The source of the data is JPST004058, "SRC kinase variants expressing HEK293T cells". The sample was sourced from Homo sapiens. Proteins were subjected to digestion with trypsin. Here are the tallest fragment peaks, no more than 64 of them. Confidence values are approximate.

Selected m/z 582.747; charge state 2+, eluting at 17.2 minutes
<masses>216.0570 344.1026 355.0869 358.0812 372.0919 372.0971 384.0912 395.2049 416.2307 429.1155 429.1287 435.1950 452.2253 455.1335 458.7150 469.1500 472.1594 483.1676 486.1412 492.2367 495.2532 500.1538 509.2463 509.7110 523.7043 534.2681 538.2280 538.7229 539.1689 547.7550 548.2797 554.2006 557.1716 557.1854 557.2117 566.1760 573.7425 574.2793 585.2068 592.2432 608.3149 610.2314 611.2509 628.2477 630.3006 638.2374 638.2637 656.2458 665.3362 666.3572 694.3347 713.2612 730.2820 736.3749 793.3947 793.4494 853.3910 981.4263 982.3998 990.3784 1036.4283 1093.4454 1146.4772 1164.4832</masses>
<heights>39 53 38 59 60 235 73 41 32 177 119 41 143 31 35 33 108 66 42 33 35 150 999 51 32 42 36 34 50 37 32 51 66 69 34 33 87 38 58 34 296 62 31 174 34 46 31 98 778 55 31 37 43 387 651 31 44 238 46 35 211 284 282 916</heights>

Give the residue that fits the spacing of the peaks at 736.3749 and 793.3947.
Here the gap is 57.0198, a match for glycine (G) with its residue mass of 57.0215.

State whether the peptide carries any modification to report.
Yes, as follows: phosphorylation on Y3.

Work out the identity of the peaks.
y3 = 395.2049 | y4 = 452.2253 | y5 = 509.2463 | y6 = 608.3149 | y7 = 665.3362 | y8 = 736.3749 | y9 = 793.3947 | y10 = 1036.4283 | y11 = 1093.4454 | b3 = 372.0971 | b4 = 429.1155 | b5 = 500.1538 | b6 = 557.1716 | b7 = 656.2458 | b8 = 713.2612 | b11 = 990.3784 | y4-NH3 = 435.1950 | b6-H2O = 539.1689 | b7-H2O = 638.2374 | a3 = 344.1026 | a5 = 472.1594 | a7 = 628.2477 | p-H2O^2+ = 573.7425 | p = 1164.4832 | GY[Phospho]G internal = 358.0812

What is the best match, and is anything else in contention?
AGY[Phospho]GAGVGGGYR
Assignment confidence: high, 99%